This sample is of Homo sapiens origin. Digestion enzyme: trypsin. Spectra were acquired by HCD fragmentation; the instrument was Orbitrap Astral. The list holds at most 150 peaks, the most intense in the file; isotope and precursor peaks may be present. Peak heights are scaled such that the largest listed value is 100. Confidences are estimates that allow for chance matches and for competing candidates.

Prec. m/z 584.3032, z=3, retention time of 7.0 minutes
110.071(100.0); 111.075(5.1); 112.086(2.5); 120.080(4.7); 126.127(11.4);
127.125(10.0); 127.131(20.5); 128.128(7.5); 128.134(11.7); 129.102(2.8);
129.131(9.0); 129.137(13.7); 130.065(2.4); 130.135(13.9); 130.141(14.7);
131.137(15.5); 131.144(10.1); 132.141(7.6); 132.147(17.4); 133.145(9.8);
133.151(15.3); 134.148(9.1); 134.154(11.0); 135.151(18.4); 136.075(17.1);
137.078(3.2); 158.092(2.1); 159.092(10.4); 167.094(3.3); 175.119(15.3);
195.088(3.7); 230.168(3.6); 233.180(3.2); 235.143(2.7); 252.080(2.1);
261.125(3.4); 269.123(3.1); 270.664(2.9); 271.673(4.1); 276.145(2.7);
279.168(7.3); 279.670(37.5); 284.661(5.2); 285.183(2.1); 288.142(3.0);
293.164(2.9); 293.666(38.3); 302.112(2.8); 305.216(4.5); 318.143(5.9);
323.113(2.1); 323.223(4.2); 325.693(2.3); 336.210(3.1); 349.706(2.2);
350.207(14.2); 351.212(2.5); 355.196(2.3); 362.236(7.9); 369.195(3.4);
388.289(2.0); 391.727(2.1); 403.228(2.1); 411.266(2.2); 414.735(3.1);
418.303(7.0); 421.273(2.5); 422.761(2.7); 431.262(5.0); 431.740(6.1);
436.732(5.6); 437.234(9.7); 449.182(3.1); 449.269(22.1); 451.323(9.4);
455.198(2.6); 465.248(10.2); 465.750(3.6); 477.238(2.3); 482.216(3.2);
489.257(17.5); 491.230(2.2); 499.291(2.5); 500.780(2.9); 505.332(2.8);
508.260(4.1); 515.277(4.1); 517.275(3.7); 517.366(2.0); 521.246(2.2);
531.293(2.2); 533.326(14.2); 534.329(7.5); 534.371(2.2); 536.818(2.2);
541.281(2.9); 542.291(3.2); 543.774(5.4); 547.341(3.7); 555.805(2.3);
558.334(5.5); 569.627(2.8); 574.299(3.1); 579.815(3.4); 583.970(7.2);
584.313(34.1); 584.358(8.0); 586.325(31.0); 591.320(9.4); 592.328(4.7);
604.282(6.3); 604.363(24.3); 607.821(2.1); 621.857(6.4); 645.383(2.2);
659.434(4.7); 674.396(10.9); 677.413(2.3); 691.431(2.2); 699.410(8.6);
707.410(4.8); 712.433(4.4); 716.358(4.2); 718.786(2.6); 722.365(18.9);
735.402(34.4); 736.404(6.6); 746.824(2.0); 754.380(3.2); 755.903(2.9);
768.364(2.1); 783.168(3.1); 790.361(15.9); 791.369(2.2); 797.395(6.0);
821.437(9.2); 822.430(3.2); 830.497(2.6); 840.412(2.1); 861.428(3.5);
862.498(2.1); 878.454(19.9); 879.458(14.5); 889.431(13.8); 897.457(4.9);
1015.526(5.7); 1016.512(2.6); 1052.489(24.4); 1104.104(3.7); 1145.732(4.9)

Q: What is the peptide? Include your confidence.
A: (tmtpro)-GSHLYVWDWQR [99%]

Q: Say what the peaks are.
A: 175.119 [y1], 489.257 [y3], 604.282 [y4], 790.361 [y5], 889.431 [y6], 1052.489 [y7], 362.236 [b1], 449.269 [b2], 586.325 [b3], 293.666 [b3^2+], 699.410 [b4], 350.207 [b4^2+], 431.740 [b5^2+], 158.092 [y1-NH3], 284.661 [b3-H2O^2+], 421.273 [a2], 558.334 [a3], 302.112 [int WD], 110.071 [imm H], 112.086 [imm R-NH3], 136.075 [imm Y], 159.092 [imm W], 305.216 [whole tag], 126.127 [reporter ion], 127.125 [reporter ion], 127.131 [reporter ion], 128.128 [reporter ion], 128.134 [reporter ion], 129.131 [reporter ion], 129.137 [reporter ion], 130.135 [reporter ion], 130.141 [reporter ion], 131.137 [reporter ion], 131.144 [reporter ion], 132.141 [reporter ion], 132.147 [reporter ion], 133.145 [reporter ion], 133.151 [reporter ion], 134.148 [reporter ion], 134.154 [reporter ion], 135.151 [reporter ion], 111.075 [imm H M+1], 137.078 [imm Y M+1], 791.369 [y5 M+1]